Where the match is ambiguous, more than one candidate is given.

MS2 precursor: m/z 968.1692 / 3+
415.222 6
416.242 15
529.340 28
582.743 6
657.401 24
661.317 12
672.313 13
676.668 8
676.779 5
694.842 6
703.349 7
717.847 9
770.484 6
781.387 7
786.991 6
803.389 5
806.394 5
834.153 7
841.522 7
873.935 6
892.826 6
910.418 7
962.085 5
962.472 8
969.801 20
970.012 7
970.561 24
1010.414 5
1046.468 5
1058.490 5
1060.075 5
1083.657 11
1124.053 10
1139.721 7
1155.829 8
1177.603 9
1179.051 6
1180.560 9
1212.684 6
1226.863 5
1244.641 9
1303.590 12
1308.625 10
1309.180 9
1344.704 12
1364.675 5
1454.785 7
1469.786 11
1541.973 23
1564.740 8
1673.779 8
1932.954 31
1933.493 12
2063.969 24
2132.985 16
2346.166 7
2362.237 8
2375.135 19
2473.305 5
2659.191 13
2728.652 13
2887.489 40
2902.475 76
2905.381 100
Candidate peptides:
- TLAEEQHK(+27.99)NQLLQEELEALQLQLR (55%)
- other (45%)
Measured neutral mass: 2901.486 Da
Fragment assignments:
415.222  b4
529.340  y4
657.401  y5
672.313  b6
770.484  y6
781.387  b13++
841.522  y7
970.561  y8
1058.490  b18-NH3++
1083.657  y9
1212.684  y10
1244.641  y20++
1309.180  y21++
1344.704  y22++
1469.786  y12
1673.779  b14-NH3
1932.954  b16

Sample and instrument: The sample derives from Homo sapiens. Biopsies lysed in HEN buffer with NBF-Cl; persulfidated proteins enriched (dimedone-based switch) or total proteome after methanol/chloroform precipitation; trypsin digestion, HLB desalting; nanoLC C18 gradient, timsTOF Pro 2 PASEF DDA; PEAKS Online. Recorded for this sample: material: esophageal biopsy. Proteolytic enzyme: trypsin. MS/MS acquired on timsTOF Pro 2.